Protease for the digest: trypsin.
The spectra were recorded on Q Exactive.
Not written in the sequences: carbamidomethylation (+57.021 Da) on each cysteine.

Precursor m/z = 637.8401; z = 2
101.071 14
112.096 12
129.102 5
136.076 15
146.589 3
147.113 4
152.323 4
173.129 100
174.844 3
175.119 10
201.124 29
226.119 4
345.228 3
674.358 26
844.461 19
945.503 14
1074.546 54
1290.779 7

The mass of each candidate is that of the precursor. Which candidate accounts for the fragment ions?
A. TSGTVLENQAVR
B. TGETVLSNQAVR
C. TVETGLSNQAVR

Answer: C (TVETGLSNQAVR).

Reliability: 0.99
Explained peaks:
mz,ion
173.129,a2
1074.546,y10
201.124,b2
674.358,y6
844.461,y8
101.071,immonium Q
945.503,y9
175.119,y1
345.228,y3